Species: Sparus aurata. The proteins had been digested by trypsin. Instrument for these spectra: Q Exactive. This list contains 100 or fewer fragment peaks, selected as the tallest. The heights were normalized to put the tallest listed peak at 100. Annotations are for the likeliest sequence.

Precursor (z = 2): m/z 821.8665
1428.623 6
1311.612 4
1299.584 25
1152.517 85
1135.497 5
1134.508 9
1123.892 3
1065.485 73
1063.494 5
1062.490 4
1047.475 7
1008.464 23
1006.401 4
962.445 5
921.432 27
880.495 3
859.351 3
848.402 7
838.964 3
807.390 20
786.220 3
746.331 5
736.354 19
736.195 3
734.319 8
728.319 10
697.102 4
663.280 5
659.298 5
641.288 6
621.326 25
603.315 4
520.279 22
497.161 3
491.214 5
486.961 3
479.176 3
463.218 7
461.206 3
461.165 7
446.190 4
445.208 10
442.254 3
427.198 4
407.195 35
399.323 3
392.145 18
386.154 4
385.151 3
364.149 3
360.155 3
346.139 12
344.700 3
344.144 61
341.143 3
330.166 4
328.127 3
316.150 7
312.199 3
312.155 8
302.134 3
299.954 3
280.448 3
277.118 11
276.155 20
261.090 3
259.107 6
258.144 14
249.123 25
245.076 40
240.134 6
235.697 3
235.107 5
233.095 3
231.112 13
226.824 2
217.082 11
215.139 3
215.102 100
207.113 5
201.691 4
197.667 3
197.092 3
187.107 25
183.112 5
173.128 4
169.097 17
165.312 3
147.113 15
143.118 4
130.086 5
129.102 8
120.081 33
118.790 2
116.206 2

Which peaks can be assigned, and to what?
215.102 b2
1152.517 y11
1065.485 y10
344.144 b3
245.076 int DE
407.195 y3
120.081 imm(F)
921.432 y8
187.107 a2
1299.584 y12
621.326 y5
249.123 int EF-CO
1008.464 y9
520.279 y4
807.390 y7
276.155 y2
736.354 y6
392.145 int DEF
147.113 y1
258.144 y2-H2O
346.139 int EFS-H2O
277.118 int EF
217.082 int DT
1134.508 y11-H2O
312.155 int DTL-H2O
129.102 y1-H2O
463.218 a4
316.150 a3
1047.475 y10-H2O
259.107 int EF-H2O
641.288 y12-H2O^2
1428.623 y13
1135.497 y11-NH3
491.214 b4
235.107 int FS
130.086 y1-NH3
207.113 int FS-CO
603.315 y5-H2O
330.166 int DTL
364.149 int EFS
479.176 int DEFS
461.206 int DTLM
215.139 int TL
261.090 int ME
197.092 b2-H2O
233.095 int ME-CO

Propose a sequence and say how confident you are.
* VDEFSGSNADTLMEK: firm